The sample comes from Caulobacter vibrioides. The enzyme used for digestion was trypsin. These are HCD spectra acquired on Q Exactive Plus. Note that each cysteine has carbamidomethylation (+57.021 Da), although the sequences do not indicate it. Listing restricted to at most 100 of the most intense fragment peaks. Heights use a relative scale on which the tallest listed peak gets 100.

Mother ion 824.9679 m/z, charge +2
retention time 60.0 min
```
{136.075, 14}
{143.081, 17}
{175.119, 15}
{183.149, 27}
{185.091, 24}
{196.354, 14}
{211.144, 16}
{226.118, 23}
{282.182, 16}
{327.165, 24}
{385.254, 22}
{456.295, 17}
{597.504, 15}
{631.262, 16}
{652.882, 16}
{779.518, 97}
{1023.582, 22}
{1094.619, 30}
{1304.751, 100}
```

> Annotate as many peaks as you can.
- y1, 175.119
- y3, 385.254
- y4, 456.295
- y7, 779.518
- y9, 1023.582
- y10, 1094.619
- y12, 1304.751
- y12²⁺, 652.882
- b2, 143.081
- b3-H2O, 226.118
- b4-H2O, 327.165
- internal PL-CO, 183.149
- internal PL, 211.144
- internal PLA, 282.182

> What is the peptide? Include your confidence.
AATTPLAEDPLLAPLR (99%)